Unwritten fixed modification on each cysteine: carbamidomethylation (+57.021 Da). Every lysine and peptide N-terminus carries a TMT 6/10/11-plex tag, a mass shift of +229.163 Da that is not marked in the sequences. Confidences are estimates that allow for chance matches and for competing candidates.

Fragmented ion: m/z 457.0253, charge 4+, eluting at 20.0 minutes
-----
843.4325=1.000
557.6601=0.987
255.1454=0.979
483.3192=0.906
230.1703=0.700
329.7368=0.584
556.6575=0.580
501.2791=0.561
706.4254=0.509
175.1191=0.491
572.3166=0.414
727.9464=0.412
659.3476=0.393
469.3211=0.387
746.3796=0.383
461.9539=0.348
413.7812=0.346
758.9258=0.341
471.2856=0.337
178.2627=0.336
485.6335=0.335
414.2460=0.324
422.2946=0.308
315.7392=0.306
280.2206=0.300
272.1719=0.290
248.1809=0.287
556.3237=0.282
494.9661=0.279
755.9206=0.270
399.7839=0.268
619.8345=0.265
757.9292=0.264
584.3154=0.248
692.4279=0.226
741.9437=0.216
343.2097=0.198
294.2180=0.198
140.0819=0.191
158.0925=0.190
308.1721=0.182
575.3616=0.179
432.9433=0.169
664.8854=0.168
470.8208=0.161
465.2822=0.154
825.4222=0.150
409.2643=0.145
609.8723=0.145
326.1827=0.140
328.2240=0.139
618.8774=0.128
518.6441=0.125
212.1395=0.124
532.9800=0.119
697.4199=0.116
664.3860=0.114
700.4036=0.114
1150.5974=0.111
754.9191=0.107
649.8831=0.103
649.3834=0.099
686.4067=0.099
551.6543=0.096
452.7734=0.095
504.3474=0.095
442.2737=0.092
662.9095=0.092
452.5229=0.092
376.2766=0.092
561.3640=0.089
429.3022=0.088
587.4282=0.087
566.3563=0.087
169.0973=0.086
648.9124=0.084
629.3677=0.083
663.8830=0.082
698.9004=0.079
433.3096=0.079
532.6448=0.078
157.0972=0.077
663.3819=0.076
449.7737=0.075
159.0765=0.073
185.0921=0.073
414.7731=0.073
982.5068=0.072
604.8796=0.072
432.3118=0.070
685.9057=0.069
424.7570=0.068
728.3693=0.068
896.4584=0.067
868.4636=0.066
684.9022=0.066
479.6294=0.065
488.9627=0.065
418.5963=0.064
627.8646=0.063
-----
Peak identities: 175.1191 -> y1; 272.1719 -> y2; 343.2097 -> y3; 414.2460 -> y4; 501.2791 -> y5; 572.3166 -> y6; 659.3476 -> y7; 746.3796 -> y8; 843.4325 -> y9; 584.3154 -> y12(2+); 619.8345 -> y13(2+); 587.4282 -> b1; 294.2180 -> b1(2+); 329.7368 -> b2(2+); 413.7812 -> b4(2+); 328.2240 -> b5(3+); 418.5963 -> b8(3+); 662.9095 -> b9(2+); 442.2737 -> b9(3+); 706.4254 -> b10(2+); 471.2856 -> b10(3+); 741.9437 -> b11(2+); 494.9661 -> b11(3+); 518.6441 -> b12(3+); 158.0925 -> y1-NH3; 255.1454 -> y2-NH3; 326.1827 -> y3-NH3; 728.3693 -> y8-H2O; 825.4222 -> y9-H2O; 982.5068 -> y10-NH3; 1150.5974 -> y12-NH3; 483.3192 -> b5-NH3(2+); 575.3616 -> b7-NH3(2+); 618.8774 -> b8-NH3(2+); 697.4199 -> b10-H2O(2+); 452.5229 -> precursor-H2O(4+); 452.7734 -> precursor-NH3(4+); 157.0972 -> PS-CO internal; 159.0765 -> SA internal; 169.0973 -> AP internal; 185.0921 -> PS internal; 230.1703 -> intact tag
Hits:
* KAPARPSSASAAPR (prob. 0.99)
Mods: only the fixed ones
Elemental formula: C73[13C]8H139N23[15N]2O22
Monoisotopic mass: 1824.0736 Da
Mass error: -0.8 ppm
Matched intensity: 53%
Cleavages seen: 12 of 13
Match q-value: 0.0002
Residues whose order the peaks leave open: P3-A4

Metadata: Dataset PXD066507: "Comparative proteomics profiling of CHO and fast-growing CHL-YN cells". Sample species: Cricetulus griseus. The sample: tmt channels: CHO-K1-IgG cells, CHL-YN-IgG cells, lung tissue (triplicates); fraction: 12. The proteins had been digested by trypsin. Instrument = Orbitrap Fusion Lumos; fragmentation = HCD.